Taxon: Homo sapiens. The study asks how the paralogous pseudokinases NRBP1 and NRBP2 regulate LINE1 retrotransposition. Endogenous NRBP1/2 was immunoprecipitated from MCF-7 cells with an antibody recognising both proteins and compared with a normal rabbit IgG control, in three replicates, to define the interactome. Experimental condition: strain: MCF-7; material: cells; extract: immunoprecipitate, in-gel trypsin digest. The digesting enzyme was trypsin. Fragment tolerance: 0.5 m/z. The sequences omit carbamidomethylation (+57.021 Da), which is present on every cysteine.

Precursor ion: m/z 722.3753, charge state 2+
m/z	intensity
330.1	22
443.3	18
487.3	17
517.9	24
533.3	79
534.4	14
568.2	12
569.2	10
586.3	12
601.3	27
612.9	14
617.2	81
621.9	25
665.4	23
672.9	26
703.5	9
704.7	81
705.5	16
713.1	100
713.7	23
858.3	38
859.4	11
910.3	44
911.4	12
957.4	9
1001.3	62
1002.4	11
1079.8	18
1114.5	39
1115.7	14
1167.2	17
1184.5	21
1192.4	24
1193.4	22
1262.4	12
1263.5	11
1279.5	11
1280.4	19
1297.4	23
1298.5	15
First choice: NSQLE[Methyl]QENNLLK
Reliability: probable
Formula: C60H102N18O23
Theoretical neutral mass: 1442.7365 Da
Mass error: -0.3 ppm
Matched intensity: 44%
Protein: TSC22 domain family protein 1 (TSC22D1, Q15714)
Location: 1017-1028
Species: Homo sapiens
Observed mass: 1442.736 Da
What each peak is:
mz,ion
330.1,b3+
487.3,y4+
568.2,b5-H2O+
586.3,b5+
601.3,y5+
612.9,y10-H2O++
621.9,y10++
665.4,y11++
713.1,p-H2O++
858.3,y7+
859.4,y7+ 13C
957.4,b8+
1001.3,y8+
1002.4,y8+ 13C
1114.5,y9+
1115.7,y9+ 13C
1184.5,b10+
1279.5,b11-H2O+